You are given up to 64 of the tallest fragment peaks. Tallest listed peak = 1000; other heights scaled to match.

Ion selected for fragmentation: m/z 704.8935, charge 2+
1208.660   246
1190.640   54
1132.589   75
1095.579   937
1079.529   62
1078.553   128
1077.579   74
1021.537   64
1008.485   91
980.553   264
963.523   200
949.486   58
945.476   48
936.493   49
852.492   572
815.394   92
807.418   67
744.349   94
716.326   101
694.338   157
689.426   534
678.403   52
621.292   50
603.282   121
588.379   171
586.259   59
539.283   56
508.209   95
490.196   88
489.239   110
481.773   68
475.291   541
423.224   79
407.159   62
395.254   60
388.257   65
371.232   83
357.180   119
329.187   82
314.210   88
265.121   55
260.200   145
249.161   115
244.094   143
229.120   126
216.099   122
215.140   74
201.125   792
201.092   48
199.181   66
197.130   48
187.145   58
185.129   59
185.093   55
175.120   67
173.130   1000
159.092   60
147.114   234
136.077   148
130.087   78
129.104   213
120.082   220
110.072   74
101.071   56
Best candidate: SLIDQYTISQLK
Confidence in the match: 99%
Runners-up: -
Chemical formula: C63H105N15O21 | Theoretical neutral mass: 1407.7609 Da | Error: +8.2 ppm | Matched intensity: 77% | Backbone bonds with an ion: 10 of 11 | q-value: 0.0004 | Precursor neutral mass: 1407.772 Da | Stretches of unproven order: S1-L2
Fragment matches: 101.071: imm Q; 129.104: y1-H2O; 130.087: y1-NH3; 136.077: imm Y; 147.114: y1; 173.130: a2; 187.145: TI-CO internal; 197.130: TI-H2O internal; 201.125: b2; 215.140: TI internal; 216.099: SQ internal; 229.120: ID internal; 244.094: DQ internal; 260.200: y2; 265.121: YT internal; 314.210: b3; 329.187: ISQ internal; 357.180: IDQ internal; 371.232: y3-NH3; 388.257: y3; 407.159: DQY internal; 475.291: y4; 481.773: y8-H2O(2+); 508.209: DQYT internal; 539.283: b5-H2O; 588.379: y5; 689.426: y6; 852.492: y7; 963.523: y8-NH3; 980.553: y8; 1021.537: b9; 1077.579: y9-H2O; 1078.553: y9-NH3; 1095.579: y9; 1208.660: y10

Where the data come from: Peptides were generated by digestion with trypsin. Fragmentation by HCD; spectra measured on Orbitrap Fusion Lumos.